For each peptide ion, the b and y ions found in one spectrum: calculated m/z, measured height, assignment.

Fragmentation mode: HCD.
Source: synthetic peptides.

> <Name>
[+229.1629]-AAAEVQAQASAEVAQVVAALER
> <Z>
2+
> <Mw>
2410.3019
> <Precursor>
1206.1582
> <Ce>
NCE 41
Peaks
- 175.119, 260 [y1]
- 301.207, 440 [b1]
- 304.162, 40 [y2]
- 372.244, 520 [b2]
- 417.246, 50 [y3]
- 443.282, 450 [b3]
- 488.283, 70 [y4]
- 559.320, 100 [y5]
- 572.324, 1000 [b4]
- 658.388, 70 [y6]
- 671.393, 340 [b5]
- 757.457, 40 [y7]
- 799.451, 280 [b6]
- 870.488, 120 [b7]
- 885.515, 30 [y8]
- 956.552, 60 [y9]
- 998.547, 80 [b8]
- 1055.621, 70 [y10]
- 1069.584, 40 [b9]
- 1156.616, 20 [b10]
- 1184.663, 30 [y11]
- 1255.700, 30 [y12]
- 1342.733, 50 [y13]
- 1356.696, 20 [b12]
- 1413.770, 50 [y14]
- 1541.828, 20 [y15]
- 1612.865, 30 [y16]

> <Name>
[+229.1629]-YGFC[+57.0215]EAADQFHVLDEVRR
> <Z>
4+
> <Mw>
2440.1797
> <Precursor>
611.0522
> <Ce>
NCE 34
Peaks
- 175.119, 310 [y1]
- 215.648, 120 [y3^2]
- 280.169, 30 [y4^2]
- 393.234, 60 [b1]
- 443.759, 50 [y7^2]
- 450.255, 600 [b2]
- 471.913, 60 [y11^3]
- 495.592, 60 [y12^3]
- 512.288, 310 [y8^2]
- 559.331, 190 [y4]
- 585.823, 350 [y9^2]
- 597.323, 950 [b3]
- 649.852, 590 [y10^2]
- 707.365, 640 [y11^2]
- 742.884, 1000 [y12^2]
- 757.354, 420 [b4]
- 778.402, 950 [y13^2]
- 842.924, 420 [y14^2]
- 886.397, 420 [b5]
- 922.939, 60 [y15^2]
- 957.434, 130 [b6]
- 1143.498, 50 [b8]

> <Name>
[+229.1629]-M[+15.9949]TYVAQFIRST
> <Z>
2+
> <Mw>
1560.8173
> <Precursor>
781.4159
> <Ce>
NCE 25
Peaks
- 207.098, 60 [y2]
- 363.199, 190 [y3]
- 377.206, 620 [b1]
- 476.283, 100 [y4]
- 478.253, 190 [b2]
- 623.351, 110 [y5]
- 641.317, 170 [b3]
- 678.371, 1000 [b9^2]
- 721.887, 550 [b10^2]
- 751.410, 120 [y6]
- 822.447, 230 [y7]
- 921.515, 100 [y8]
- 939.481, 140 [b6]
- 1084.579, 230 [y9]
- 1086.549, 90 [b7]
- 1185.626, 240 [y10]
- 1199.633, 60 [b8]

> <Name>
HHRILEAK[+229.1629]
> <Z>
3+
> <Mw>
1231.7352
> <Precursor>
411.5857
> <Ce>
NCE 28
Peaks
- 138.066, 20 [b2^2]
- 216.117, 70 [b3^2]
- 224.160, 10 [y2^2]
- 272.659, 20 [b4^2]
- 275.125, 40 [b2]
- 329.201, 50 [b5^2]
- 376.276, 190 [y1]
- 393.722, 50 [b6^2]
- 429.241, 20 [b7^2]
- 431.226, 20 [b3]
- 447.313, 170 [y2]
- 479.816, 200 [y6^2]
- 544.310, 20 [b4]
- 548.345, 1000 [y7^2]
- 576.355, 130 [y3]
- 689.440, 40 [y4]
- 786.437, 10 [b6]
- 802.524, 60 [y5]
- 857.474, 10 [b7]